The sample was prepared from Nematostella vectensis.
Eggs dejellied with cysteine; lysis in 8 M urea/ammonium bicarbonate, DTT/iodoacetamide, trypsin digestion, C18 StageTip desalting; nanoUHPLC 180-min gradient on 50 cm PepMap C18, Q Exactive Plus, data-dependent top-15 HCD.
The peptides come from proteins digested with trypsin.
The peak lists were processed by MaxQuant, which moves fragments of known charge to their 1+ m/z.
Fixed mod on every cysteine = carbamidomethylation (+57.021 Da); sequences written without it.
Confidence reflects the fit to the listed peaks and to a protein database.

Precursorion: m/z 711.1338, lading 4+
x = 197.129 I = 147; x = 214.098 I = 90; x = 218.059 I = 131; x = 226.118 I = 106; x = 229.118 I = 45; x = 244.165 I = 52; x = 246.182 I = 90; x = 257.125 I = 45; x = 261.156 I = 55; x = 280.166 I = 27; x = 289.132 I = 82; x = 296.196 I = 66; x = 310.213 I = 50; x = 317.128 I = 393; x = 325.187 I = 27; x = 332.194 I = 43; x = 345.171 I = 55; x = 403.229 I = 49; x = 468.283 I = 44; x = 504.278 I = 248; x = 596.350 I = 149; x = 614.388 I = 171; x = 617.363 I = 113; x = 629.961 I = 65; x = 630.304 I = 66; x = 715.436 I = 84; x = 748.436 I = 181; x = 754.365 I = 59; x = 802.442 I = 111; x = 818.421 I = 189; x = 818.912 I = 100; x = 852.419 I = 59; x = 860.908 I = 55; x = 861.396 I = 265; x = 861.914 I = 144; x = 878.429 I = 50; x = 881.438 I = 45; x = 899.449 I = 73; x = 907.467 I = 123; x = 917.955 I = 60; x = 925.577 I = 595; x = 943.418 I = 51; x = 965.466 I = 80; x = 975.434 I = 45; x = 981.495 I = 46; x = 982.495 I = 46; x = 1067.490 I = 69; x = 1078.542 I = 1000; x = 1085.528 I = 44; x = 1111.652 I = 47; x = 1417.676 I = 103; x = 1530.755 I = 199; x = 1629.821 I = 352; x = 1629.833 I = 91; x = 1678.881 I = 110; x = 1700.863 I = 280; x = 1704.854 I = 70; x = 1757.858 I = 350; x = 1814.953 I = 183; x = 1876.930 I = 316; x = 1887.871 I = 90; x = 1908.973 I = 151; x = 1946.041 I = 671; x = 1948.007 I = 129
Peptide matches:
* ASTLVIAEHNDEHLVPVTLNAITAANK - 0.90
Chemical formula: C124H205N35O41 | Precursor error: +1.0 ppm | Intensity explained: 16% | Backbone bonds with an ion: 9 of 26 | Protein's organism: Nematostella vectensis | Order not fixed by the main ion series: A1-H13, P16-L19, N20-A21, N26-K27
Peak identities: 261.16 -> y2 | 332.19 -> y3 | 403.23 -> y4 | 504.28 -> y5 | 617.36 -> y6 | 802.44 -> y8 | 1417.68 -> b13 | 1530.76 -> b14 | 1629.82 -> b15 | 1908.97 -> b18-H2O